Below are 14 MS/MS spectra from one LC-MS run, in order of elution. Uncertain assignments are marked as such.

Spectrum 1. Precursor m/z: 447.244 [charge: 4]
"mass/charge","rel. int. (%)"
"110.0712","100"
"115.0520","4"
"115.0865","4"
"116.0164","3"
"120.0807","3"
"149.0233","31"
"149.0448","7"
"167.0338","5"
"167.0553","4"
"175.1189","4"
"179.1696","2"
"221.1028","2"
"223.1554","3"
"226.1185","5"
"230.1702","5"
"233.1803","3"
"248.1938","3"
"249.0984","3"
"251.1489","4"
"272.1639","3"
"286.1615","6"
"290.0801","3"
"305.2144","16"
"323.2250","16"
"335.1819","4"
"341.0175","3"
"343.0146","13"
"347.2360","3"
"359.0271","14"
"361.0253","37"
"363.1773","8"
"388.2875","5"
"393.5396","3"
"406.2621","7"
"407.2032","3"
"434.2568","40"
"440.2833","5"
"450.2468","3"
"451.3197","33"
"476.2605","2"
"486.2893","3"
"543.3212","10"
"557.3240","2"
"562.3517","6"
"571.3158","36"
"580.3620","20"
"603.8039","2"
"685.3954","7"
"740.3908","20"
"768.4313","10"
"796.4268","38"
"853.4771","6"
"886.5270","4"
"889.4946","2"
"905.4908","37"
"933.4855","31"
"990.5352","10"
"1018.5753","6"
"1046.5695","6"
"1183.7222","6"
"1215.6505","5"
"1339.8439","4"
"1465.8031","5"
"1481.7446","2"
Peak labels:
ion	m/z
immonium H	110.0712
b1	434.2568
b4	796.4268
a5	905.4908
b2	571.3158
y1	451.3197
b5	933.4855
y2	580.3620
y3	740.3908
tag ion	305.2144
a4	768.4313
y5	990.5352
a2	543.3212
int HPQ	363.1773
a1	406.2621
y4	853.4771
y2-H2O	562.3517
b6	1046.5695
b2++	286.1615
a6	1018.5753
int PQ	226.1185
y7	1215.6505
int HL	251.1489
int HL-CO	223.1554
int C[Carbamidomethyl]E	290.0801
int PQHL	476.2605
b7++	603.8039
Candidate peptides:
1. [TMTpro]-EHPQHLC[Carbamidomethyl]EK[TMTpro] (prob. 0.99)
Formula: C65[13C]14H126N18[15N]4O22S
Calculated monoisotopic mass: 1784.9489 Da

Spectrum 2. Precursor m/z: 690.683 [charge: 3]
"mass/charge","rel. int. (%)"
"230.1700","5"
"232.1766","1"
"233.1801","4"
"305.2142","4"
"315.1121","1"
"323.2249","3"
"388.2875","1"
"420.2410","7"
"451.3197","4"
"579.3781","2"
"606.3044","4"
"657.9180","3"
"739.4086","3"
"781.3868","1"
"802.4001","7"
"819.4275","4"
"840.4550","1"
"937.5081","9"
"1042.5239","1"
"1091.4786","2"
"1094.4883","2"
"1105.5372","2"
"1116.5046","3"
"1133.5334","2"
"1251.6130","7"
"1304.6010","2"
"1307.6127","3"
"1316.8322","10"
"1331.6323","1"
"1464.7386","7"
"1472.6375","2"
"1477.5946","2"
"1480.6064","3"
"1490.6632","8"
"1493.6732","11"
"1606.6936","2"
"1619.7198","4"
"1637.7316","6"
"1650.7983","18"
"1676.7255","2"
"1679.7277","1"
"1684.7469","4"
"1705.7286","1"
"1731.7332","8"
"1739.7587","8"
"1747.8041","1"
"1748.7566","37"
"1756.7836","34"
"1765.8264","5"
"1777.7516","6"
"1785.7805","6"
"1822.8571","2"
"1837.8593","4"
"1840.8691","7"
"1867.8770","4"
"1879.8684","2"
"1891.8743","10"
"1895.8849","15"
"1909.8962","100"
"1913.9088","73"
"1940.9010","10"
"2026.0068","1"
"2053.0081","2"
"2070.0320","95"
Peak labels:
ion	m/z
prec	2070.0320
y12	1650.7983
y5	937.5081
y8	1251.6130
b1	420.2410
y10	1464.7386
b5-NH3	802.4001
b5	819.4275
b12	1619.7198
b3	606.3044
y1	451.3197
tag ion	305.2142
y3	739.4086
b8-NH3	1116.5046
b8	1133.5334
y2	579.3781
a8	1105.5372
y4	840.4550
b10	1331.6323
Candidate peptides:
1. [TMTpro]-DGEGRPGC[Carbamidomethyl]PTC[Carbamidomethyl]QK[TMTpro] (prob. 0.90)
Formula: C72[13C]14H142N22[15N]4O28S2
Calculated monoisotopic mass: 2069.0279 Da

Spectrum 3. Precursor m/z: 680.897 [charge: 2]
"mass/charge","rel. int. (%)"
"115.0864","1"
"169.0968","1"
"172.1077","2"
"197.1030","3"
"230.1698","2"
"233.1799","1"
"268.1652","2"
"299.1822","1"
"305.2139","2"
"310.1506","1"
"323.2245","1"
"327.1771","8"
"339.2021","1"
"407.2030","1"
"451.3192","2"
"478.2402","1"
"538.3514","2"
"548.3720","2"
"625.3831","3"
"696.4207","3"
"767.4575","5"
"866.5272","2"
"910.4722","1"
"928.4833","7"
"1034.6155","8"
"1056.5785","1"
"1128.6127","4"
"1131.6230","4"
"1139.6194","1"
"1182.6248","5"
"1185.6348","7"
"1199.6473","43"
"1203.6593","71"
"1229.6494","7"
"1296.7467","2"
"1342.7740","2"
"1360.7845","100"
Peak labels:
ion	m/z
prec	1360.7845
b3	327.1771
y8	1034.6155
y5	767.4575
y4	696.4207
y3	625.3831
y1	451.3192
y2	538.3514
tag ion	305.2139
y6	866.5272
a3	299.1822
b5-NH3	478.2402
b10	910.4722
b3-NH3	310.1506
b4-NH3	407.2030
Candidate peptides:
1. [Acetyl]-AGRPAVAASSK[TMTpro] (prob. 0.90)
Formula: C52[13C]7H102N16[15N]2O18
Calculated monoisotopic mass: 1359.7795 Da

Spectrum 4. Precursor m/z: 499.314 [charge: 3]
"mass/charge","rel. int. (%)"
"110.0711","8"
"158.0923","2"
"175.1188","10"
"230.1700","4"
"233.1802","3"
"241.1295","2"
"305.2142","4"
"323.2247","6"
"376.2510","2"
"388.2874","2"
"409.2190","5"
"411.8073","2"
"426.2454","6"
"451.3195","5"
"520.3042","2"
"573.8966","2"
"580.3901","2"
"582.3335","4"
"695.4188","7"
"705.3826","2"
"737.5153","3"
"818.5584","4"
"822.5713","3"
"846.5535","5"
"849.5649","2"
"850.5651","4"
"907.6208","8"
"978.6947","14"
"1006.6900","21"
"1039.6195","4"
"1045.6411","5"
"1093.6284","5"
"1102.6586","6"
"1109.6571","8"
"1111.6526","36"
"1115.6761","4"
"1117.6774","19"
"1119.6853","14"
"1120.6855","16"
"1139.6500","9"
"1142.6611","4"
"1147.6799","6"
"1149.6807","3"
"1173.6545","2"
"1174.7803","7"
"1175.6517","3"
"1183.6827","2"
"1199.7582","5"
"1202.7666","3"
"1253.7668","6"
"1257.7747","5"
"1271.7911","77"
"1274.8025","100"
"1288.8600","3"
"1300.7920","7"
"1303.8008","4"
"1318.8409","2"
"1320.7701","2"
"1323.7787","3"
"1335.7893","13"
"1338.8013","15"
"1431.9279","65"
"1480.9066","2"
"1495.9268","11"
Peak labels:
ion	m/z
b4	1006.6900
a4	978.6947
prec	1495.9268
y1	175.1188
b3	907.6208
b6	1174.7803
y7-CH4SO	695.4188
y4-CH4SO	426.2454
b7-H2O	1303.8008
tag ion	305.2142
y6-CH4SO	582.3335
b1	737.5153
y1-NH3	158.0923
Candidate peptides:
1. [TMTpro]-K[TMTpro]LGVPAM[Oxidation]R (prob. 0.90)
Formula: C54[13C]14H120N14[15N]4O16S
Calculated monoisotopic mass: 1494.9201 Da

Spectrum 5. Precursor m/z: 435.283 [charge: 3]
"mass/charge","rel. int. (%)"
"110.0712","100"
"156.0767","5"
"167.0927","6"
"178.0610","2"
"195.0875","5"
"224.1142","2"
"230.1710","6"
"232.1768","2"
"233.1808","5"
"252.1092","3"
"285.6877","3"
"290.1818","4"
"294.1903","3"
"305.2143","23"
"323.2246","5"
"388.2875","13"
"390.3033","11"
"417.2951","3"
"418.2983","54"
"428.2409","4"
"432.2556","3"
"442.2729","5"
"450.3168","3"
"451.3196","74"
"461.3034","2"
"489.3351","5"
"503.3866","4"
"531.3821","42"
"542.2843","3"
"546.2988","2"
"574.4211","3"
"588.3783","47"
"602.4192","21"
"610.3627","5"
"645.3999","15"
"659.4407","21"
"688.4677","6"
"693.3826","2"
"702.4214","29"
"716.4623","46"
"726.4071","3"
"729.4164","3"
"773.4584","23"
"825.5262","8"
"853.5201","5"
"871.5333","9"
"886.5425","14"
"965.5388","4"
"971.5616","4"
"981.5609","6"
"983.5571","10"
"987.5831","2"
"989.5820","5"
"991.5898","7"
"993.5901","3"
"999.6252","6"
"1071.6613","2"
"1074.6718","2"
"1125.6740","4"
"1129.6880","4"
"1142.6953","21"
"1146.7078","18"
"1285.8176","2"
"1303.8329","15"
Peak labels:
ion	m/z
immonium H	110.0712
y1	451.3196
b1	418.2983
y2	588.3783
b5	716.4623
b2	531.3821
y4	702.4214
y5	773.4584
tag ion	305.2143
b4	659.4407
b3	602.4192
y3	645.3999
prec	1303.8329
y6	886.5425
a1	390.3033
a6	825.5262
int GH-CO	167.0927
a5	688.4677
int GH	195.0875
b6	853.5201
a2	503.3866
a3	574.4211
int GGH	252.1092
Candidate peptides:
1. [TMTpro]-LLAGGHK[TMTpro] (prob. 0.70)
2. [TMTpro]-LIAGGHK[TMTpro] (prob. 0.25)
The I/L forms fit the peaks equally well.

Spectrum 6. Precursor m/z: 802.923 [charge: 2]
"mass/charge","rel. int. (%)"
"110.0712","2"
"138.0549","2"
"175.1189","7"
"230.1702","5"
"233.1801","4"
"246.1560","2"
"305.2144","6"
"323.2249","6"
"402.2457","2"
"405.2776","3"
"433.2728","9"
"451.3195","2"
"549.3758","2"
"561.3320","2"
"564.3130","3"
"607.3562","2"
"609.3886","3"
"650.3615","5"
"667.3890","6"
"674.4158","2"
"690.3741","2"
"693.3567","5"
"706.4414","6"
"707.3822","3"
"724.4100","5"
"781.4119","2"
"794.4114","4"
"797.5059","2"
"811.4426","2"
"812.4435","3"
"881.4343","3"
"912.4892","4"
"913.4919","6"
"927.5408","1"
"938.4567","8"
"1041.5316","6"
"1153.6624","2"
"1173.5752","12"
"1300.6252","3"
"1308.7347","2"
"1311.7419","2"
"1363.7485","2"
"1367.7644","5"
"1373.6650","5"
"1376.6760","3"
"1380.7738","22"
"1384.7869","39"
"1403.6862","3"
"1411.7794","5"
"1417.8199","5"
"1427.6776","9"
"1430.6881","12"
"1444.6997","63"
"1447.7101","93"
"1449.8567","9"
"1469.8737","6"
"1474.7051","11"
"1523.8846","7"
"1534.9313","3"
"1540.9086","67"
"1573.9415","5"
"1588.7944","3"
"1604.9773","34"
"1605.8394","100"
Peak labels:
ion	m/z
b1	433.2728
b6	938.4567
y1	175.1189
tag ion	305.2144
y7	667.3890
y11	1041.5316
y8	724.4100
b3	693.3567
y7-NH3	650.3615
y10	912.4892
b2	564.3130
y8-NH3	707.3822
b5	881.4343
a1	405.2776
b11-NH3	1300.6252
y9	811.4426
y4	402.2457
Candidate peptides:
1. [TMTpro]-QMETSGPPAGGLR (prob. 0.90)
Formula: C61[13C]7H114N18[15N]2O22S
Calculated monoisotopic mass: 1603.8313 Da

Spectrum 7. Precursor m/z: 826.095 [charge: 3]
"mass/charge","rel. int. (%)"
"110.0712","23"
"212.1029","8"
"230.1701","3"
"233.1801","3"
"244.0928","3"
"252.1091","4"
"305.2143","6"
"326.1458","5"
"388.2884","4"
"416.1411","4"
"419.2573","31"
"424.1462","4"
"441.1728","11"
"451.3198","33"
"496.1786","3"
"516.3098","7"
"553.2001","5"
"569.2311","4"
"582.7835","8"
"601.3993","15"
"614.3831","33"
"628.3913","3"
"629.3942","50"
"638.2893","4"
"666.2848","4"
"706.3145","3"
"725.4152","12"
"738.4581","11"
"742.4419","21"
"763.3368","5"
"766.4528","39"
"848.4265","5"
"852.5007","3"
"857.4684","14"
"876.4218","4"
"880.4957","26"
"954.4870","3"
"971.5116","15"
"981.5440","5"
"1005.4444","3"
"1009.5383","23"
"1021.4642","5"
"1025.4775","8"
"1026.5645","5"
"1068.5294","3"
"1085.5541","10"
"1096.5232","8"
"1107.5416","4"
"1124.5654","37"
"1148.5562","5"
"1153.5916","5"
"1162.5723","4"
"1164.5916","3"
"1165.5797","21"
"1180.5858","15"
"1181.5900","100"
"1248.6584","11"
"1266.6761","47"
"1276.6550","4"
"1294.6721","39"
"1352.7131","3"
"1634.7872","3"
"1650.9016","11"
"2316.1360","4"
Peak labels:
ion	m/z
b8	1181.5900
b3	629.3942
a9	1266.6761
b4	766.4528
b9	1294.6721
b7	1124.5654
y1	451.3198
y2	614.3831
b1	419.2573
b5	880.4957
immonium H	110.0712
b6	1009.5383
y3	742.4419
y7-NH3	1165.5797
y5	971.5116
a3	601.3993
y4	857.4684
y3-NH3	725.4152
a4	738.4581
int PNND	441.1728
y6	1085.5541
int PN	212.1029
b8-NH3++	582.7835
b2	516.3098
tag ion	305.2143
a8	1153.5916
int PNN	326.1458
a6	981.5440
b9-H2O	1276.6550
int NEDG	416.1411
int HN	252.1091
int PNNDQ	569.2311
b7-NH3	1107.5416
y9	1352.7131
int HNED	496.1786
a5	852.5007
y7-H2O	1164.5916
int PLHNED	706.3145
y6-NH3	1068.5294
y5-NH3	954.4870
int NE	244.0928
Candidate peptides:
1. [TMTpro]-NPLHNEDGLPNNDQYK[TMTpro] (prob. 0.99)
Formula: C95[13C]14H168N26[15N]4O35
Calculated monoisotopic mass: 2475.2639 Da

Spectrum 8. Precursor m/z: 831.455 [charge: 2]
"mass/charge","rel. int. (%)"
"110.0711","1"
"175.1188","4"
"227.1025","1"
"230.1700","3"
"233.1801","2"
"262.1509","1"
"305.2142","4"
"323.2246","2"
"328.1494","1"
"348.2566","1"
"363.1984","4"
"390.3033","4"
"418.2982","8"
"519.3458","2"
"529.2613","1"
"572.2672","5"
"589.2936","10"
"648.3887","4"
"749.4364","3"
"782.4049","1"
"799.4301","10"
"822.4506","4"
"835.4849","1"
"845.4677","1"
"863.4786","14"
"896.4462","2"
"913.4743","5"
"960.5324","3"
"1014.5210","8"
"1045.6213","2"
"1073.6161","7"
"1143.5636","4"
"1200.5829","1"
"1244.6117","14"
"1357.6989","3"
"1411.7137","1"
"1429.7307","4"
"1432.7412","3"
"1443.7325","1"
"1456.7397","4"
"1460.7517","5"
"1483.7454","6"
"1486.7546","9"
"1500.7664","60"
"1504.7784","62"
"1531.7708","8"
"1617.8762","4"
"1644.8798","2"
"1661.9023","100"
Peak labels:
ion	m/z
prec	1661.9023
b5	863.4786
y11	1244.6117
y5	589.2936
y7	799.4301
y9	1014.5210
b1	418.2982
b7	1073.6161
y5-NH3	572.2672
y8	913.4743
b3	648.3887
y3	363.1984
y1	175.1188
y10	1143.5636
tag ion	305.2142
a1	390.3033
prec-H2O++	822.4506
b4	749.4364
b6	960.5324
b2	519.3458
y8-NH3	896.4462
a7	1045.6213
b5-H2O	845.4677
a5	835.4849
y7-NH3	782.4049
int PET	328.1494
y2	262.1509
Candidate peptides:
1. [TMTpro]-LTETNPIPETSR (prob. 0.99)
Formula: C65[13C]7H121N17[15N]2O25
Calculated monoisotopic mass: 1660.8957 Da

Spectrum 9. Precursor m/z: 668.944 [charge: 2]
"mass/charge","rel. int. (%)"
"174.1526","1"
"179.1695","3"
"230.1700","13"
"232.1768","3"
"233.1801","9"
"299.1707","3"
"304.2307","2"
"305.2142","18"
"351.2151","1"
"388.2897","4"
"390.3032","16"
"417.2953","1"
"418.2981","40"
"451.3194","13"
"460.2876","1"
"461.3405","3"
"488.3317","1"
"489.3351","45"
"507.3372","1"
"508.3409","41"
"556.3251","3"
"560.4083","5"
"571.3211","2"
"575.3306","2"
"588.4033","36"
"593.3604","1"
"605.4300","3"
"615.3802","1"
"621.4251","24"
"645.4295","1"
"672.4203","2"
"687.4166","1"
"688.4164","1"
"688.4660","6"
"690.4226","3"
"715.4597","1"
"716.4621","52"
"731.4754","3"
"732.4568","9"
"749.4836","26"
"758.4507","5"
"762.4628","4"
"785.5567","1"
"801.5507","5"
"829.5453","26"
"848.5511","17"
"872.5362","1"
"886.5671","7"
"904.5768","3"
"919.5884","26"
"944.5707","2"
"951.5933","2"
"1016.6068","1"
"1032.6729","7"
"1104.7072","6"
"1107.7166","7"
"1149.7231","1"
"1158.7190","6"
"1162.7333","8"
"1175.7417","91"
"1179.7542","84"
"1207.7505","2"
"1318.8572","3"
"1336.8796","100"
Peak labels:
ion	m/z
prec	1336.8796
b4	716.4621
b2	489.3351
y2	508.3409
b1	418.2981
b3	588.4033
b5	829.5453
y4	749.4836
y6	919.5884
y3	621.4251
tag ion	305.2142
y5	848.5511
a1	390.3032
y1	451.3194
y4-NH3	732.4568
b6	886.5671
a4	688.4660
a3	560.4083
a5	801.5507
y4-H2O	731.4754
int AVQ	299.1707
a2	461.3405
Candidate peptides:
1. [TMTpro]-LAVQIGK[TMTpro] (prob. 0.99)
Formula: C49[13C]14H111N11[15N]4O15
Calculated monoisotopic mass: 1335.8735 Da

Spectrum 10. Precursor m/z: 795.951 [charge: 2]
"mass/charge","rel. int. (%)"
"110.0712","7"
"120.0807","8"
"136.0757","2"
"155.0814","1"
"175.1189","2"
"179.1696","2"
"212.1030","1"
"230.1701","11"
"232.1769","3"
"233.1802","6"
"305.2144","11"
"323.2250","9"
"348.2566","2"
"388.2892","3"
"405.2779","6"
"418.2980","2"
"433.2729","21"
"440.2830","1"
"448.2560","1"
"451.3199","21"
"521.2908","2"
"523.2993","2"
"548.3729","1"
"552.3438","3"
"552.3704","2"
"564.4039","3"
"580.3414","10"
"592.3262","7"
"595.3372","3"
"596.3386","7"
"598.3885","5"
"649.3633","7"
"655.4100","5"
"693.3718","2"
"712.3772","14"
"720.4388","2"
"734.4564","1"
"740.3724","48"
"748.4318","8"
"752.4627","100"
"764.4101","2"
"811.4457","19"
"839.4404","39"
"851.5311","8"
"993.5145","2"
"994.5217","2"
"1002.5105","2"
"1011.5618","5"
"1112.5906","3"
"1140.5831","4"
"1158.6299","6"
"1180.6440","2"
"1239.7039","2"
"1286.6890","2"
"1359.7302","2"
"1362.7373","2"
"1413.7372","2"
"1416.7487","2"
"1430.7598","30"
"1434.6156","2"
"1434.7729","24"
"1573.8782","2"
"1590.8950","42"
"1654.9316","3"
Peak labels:
ion	m/z
y4	752.4627
b3	740.3724
prec	1590.8950
b4	839.4404
b1	433.2729
y1	451.3199
a4	811.4457
a3	712.3772
tag ion	305.2144
b2	580.3414
y5	851.5311
immonium F	120.0807
y7	1158.6299
a1	405.2779
y3	655.4100
y2	598.3885
y6	1011.5618
b7	1140.5831
a7	1112.5906
a2	552.3438
b6	993.5145
int PG	155.0814
y4-H2O	734.4564
Candidate peptides:
1. [TMTpro]-QFC[Carbamidomethyl]VPGFK[TMTpro] (prob. 0.99)
Formula: C62[13C]14H117N13[15N]4O17S
Calculated monoisotopic mass: 1589.8885 Da

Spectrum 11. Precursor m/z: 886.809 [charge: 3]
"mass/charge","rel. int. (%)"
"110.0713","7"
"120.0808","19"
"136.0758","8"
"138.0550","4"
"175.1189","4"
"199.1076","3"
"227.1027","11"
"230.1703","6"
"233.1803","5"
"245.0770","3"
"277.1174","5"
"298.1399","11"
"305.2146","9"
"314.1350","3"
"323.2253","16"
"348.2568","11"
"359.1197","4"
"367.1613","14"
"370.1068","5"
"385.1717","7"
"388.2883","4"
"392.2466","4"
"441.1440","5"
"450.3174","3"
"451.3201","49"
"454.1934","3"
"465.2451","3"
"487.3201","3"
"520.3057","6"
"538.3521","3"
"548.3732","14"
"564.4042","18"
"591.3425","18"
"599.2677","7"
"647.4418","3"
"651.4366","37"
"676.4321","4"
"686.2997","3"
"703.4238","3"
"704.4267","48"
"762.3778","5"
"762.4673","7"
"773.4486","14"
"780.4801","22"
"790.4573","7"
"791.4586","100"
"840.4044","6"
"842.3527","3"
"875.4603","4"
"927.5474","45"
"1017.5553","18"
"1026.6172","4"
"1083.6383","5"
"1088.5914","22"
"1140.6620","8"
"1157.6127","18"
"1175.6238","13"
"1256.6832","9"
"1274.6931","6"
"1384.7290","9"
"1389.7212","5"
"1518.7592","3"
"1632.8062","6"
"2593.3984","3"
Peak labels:
ion	m/z
b5	791.4586
y1	451.3201
b4	704.4267
y5	927.5474
y3	651.4366
b8	1088.5914
y4	780.4801
immonium F	120.0808
b3	591.3425
b9-H2O	1157.6127
y2	564.4042
b7	1017.5553
b5-H2O	773.4486
b9	1175.6238
int PE	227.1027
int PEA	298.1399
b10-H2O	1256.6832
y10	1384.7290
tag ion	305.2146
y8	1140.6620
y4-H2O	762.4673
int PEASVD	599.2677
int SPEA	385.1717
b2	520.3057
b10	1274.6931
b14	1632.8062
y7	1083.6383
b11	1389.7212
int FE	277.1174
b1	392.2466
int DEGG	359.1197
a4	676.4321
y6	1026.6172
int DE	245.0770
int SPE	314.1350
int PE-CO	199.1076
b12	1518.7592
Candidate peptides:
1. [TMTpro]-SQALSPEASVDEGGVFESLK[TMTpro] (prob. 0.99)
Formula: C104[13C]14H190N24[15N]4O40
Calculated monoisotopic mass: 2657.4045 Da

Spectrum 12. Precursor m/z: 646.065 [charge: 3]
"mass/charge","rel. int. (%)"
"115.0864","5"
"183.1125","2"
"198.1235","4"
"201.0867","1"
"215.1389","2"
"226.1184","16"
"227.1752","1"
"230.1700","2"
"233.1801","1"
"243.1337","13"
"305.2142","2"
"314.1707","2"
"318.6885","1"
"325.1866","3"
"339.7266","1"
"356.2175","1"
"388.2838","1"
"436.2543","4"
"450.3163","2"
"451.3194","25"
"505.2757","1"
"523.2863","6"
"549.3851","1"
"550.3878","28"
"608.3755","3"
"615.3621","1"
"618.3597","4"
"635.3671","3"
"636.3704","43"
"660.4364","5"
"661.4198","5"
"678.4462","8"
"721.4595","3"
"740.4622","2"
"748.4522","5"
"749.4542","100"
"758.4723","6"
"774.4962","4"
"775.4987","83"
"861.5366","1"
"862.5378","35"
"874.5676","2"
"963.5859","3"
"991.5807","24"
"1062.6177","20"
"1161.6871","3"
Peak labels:
ion	m/z
b4	749.4542
y4	775.4987
b3	636.3704
b5	862.5378
y2	550.3878
y1	451.3194
b6	991.5807
b7	1062.6177
int PQ	226.1184
int LE	243.1337
y3	678.4462
b2	523.2863
y4-NH3	758.4723
y3-H2O	660.4364
y3-NH3	661.4198
b3-H2O	618.3597
b1	436.2543
int PQ-CO	198.1235
int VPQ	325.1866
a4	721.4595
b8	1161.6871
a3	608.3755
a6	963.5859
tag ion	305.2142
int LEA	314.1707
y5	874.5676
int LE-CO	215.1389
b2-H2O	505.2757
int LI	227.1752
int EA	201.0867
int ILE	356.2175
y3++	339.7266
Candidate peptides:
1. [TMTpro]-MSLILEAVPQVK[TMTpro] (prob. 0.99)
Formula: C76[13C]14H156N16[15N]4O23S
Calculated monoisotopic mass: 1935.1724 Da

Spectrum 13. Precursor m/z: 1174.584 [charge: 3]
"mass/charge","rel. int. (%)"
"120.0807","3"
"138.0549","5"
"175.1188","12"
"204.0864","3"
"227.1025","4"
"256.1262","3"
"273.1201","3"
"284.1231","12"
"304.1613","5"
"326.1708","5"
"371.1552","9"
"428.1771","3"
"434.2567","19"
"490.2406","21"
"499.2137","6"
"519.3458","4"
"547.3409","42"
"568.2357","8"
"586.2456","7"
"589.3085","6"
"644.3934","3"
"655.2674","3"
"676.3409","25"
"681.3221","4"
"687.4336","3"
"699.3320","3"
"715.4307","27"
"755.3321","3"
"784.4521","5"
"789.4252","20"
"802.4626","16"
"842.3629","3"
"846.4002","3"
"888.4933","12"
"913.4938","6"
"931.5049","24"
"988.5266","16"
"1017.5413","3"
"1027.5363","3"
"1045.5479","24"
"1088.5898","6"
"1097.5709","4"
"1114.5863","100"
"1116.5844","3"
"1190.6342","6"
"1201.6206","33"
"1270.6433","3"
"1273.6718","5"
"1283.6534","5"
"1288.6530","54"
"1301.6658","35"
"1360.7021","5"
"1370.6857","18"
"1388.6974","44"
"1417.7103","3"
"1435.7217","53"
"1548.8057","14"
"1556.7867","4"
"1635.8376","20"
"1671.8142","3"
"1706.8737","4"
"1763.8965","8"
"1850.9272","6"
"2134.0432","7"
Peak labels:
ion	m/z
y9	1114.5863
y11	1288.6530
y12	1435.7217
b12	1388.6974
b2	547.3409
b11	1301.6658
y10	1201.6206
b4	715.4307
y5	676.3409
b8	1045.5479
b6	931.5049
y3	490.2406
y14	1635.8376
y6	789.4252
b1	434.2567
b12-H2O	1370.6857
b7	988.5266
b5	802.4626
y13	1548.8057
int PAD	284.1231
y7	888.4933
y1	175.1188
int SPAD	371.1552
y16	1763.8965
y20	2134.0432
int PASEGG	499.2137
y4	589.3085
y17	1850.9272
b6-H2O	913.4938
a9	1088.5898
a12	1360.7021
a11	1273.6718
b11-H2O	1283.6534
int PEV	326.1708
y2	304.1613
b5-H2O	784.4521
b14	1556.7867
y15	1706.8737
int PE	227.1025
y9-NH3	1097.5709
a2	519.3458
b15	1671.8142
y8	1017.5413
y12-H2O	1417.7103
b3	644.3934
immonium F	120.0807
b9	1116.5844
b8-H2O	1027.5363
int GQS	273.1201
y11-H2O	1270.6433
a4	687.4336
int PADSG	428.1771
Candidate peptides:
1. [TMTpro]-ELPASEGGAGQSPADSGASLFSSPEVLSVWER (prob. 0.99)
Formula: C147[13C]7H238N38[15N]2O54
Calculated monoisotopic mass: 3520.7283 Da

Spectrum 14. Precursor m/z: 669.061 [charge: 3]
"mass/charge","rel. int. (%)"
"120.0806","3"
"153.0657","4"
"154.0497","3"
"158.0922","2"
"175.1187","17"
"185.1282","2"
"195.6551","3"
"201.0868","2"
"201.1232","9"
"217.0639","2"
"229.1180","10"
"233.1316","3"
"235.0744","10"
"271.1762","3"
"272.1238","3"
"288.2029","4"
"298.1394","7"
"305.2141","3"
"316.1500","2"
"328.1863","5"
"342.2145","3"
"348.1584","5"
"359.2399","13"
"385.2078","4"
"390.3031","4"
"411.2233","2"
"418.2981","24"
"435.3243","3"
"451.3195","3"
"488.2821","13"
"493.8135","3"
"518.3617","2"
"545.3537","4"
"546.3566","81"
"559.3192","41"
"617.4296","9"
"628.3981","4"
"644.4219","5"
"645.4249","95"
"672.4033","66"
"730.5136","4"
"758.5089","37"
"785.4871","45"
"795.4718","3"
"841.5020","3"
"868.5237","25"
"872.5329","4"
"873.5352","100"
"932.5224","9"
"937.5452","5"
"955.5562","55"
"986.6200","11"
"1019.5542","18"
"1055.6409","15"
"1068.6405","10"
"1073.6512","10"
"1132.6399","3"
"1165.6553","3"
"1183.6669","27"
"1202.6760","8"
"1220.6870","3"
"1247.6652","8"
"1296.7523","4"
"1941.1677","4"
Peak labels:
ion	m/z
b5	873.5352
b3	645.4249
b2	546.3566
y6	672.4033
y9-CH4SO	955.5562
y7	785.4871
y5	559.3192
b4	758.5089
y11-CH4SO	1183.6669
y8-CH4SO	868.5237
b1	418.2981
y9	1019.5542
y1	175.1187
b7-H2O	1055.6409
y3	359.2399
y4	488.2821
b6	986.6200
y10-CH4SO	1068.6405
int ID	229.1180
b7	1073.6512
int SM[Oxidation]	235.0744
int IS	201.1232
y8	932.5224
a3	617.4296
b8-H2O	1202.6760
y11	1247.6652
int DIS-H2O	298.1394
int VID	328.1863
int ISM[Oxidation]	348.1584
y2	288.2029
y12-CH4SO	1296.7523
a1	390.3031
int LAEA	385.2078
a4	730.5136
b3-NH3	628.3981
y2-NH3	271.1762
int AEA	272.1238
b8	1220.6870
y10	1132.6399
tag ion	305.2141
y3-NH3	342.2145
int LA	185.1282
y1-NH3	158.0922
int SM[Oxidation]-H2O	217.0639
int DIS	316.1500
int AE	201.0868
a2	518.3617
Candidate peptides:
1. [TMTpro]-IQVIDISM[Oxidation]ILAEAIR (prob. 0.99)
Formula: C83[13C]7H158N20[15N]2O26S
Calculated monoisotopic mass: 2004.1614 Da

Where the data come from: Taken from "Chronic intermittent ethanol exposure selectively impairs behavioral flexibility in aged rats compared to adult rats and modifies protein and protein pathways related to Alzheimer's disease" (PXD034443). Organism(s): Rattus norvegicus. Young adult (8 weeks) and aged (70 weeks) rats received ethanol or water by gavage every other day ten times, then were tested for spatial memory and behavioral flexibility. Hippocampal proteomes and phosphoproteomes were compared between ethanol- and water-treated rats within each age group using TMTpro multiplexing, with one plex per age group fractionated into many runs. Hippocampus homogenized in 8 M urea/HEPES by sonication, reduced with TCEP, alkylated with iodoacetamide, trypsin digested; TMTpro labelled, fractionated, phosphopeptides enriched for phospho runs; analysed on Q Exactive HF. The sample: material: hippocampus; time: aged (70 weeks old at start); tmt mix: ethanol gavage and water gavage rats; fraction: 19. Enzyme: trypsin. The mass spectrometer used for acquisition was Q Exactive HF.